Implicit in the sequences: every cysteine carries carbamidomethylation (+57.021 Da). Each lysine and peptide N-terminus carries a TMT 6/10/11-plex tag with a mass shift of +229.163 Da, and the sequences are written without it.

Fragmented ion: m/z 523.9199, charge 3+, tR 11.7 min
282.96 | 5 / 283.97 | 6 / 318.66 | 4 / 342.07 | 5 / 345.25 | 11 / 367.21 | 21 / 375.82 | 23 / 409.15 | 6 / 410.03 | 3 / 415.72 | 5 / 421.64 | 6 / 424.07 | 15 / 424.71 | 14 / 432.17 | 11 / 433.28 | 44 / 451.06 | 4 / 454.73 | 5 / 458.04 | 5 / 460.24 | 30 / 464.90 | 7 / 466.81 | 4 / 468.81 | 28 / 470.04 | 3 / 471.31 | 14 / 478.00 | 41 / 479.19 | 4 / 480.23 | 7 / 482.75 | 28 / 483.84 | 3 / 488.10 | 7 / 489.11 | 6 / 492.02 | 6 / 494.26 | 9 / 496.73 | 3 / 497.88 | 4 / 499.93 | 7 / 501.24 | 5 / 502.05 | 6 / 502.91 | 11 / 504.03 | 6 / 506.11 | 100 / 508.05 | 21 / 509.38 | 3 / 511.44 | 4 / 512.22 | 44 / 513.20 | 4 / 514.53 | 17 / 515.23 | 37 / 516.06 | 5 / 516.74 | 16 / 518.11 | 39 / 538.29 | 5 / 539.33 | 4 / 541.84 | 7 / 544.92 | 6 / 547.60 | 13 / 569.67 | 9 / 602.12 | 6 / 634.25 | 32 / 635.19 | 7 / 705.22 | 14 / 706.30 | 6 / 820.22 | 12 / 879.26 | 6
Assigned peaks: 432.17 = y4, 634.25 = y6 +SD, 705.22 = y7 +A, 820.22 = y8 +D, 516.74 = y10++ +PN, 367.21 = b1 +H, 375.82 = b5++, 433.28 = b6++ +D, 468.81 = b7++ +A, 512.22 = b8++ +S, 569.67 = b9++ +D, 424.07 = b6-H2O++, 518.11 = prec-H2O+++, 635.19 = y6 M+1, 706.30 = y7 M+1
Ranked matches: {"HN[Deamidated]GPNDASDGTVR": "probable", "HNGPN[Deamidated]DASDGTVR": "outside chance"}
The doubt is over which residue is modified.
Formula: C60[13C]4H101N20[15N]O25 | Calculated monoisotopic mass: 1568.7382 Da | Cleavages seen: 7 of 12

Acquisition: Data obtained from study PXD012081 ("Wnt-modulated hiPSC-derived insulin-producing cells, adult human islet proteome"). Sample source (organism): Homo sapiens. Recorded for this sample: run type: fraction series; material: hiPSC-derived pancreatic endocrine cells and adult pancreatic islets (mixed in TMT pool); extract: basic pH reversed-phase peptide fraction. Peptides were produced with trypsin as the protease. Peptides were fragmented with CID and the spectra were recorded on Orbitrap Fusion. Fragment masses are of low resolution, good to about 0.5 m/z.